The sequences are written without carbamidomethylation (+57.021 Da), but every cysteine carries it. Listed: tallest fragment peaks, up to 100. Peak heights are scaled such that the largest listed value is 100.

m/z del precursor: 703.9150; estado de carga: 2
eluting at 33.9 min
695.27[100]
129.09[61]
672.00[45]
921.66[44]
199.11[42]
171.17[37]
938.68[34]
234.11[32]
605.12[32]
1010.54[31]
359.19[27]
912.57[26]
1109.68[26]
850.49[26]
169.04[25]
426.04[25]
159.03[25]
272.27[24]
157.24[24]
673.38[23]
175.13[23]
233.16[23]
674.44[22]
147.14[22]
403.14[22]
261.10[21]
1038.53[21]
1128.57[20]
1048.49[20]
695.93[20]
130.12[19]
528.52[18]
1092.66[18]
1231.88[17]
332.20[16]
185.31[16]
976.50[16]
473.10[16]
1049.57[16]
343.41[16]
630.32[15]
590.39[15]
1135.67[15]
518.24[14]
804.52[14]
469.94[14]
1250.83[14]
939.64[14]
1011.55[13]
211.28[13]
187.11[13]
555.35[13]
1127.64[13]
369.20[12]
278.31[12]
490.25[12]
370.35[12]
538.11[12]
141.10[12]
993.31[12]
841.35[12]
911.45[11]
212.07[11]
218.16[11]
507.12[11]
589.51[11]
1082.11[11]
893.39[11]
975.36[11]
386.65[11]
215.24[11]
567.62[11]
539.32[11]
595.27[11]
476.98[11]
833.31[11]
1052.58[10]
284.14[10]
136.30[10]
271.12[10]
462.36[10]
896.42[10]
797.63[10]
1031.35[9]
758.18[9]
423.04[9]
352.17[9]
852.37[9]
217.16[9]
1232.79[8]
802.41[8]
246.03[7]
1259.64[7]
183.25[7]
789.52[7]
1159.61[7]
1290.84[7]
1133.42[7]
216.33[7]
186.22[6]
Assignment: VVVGNPATQLRPR (99%)
Calculated mass: 1405.8154 Da; Error: +0.0 ppm; Explained intensity: 23%; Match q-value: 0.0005; Measured neutral mass: 1405.815 Da; Order not fixed by the main ion series: P6-R11
Fragment assignments: {"171.17": "a2", "175.13": "y1", "199.11": "b2", "272.27": "y2", "469.94": "y8^2", "555.35": "y10^2", "605.12": "y11^2", "695.27": "precursor-H2O^2", "938.68": "y8", "939.64": "y8 isotope", "1052.58": "y9", "1092.66": "y10-NH3", "1109.68": "y10", "1135.67": "b11", "1290.84": "y12-NH3"}

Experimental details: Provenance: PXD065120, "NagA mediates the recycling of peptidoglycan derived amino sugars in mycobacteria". The sample is from Mycolicibacterium smegmatis. Sample details: material: whole cells; medium: Middlebrook 7H9; time: mid-exponential phase (OD600 0.8); genotype: wild type. Digestion was done with trypsin. Instrument = Orbitrap Fusion. The fragment scans are low resolution (about ±0.5 m/z).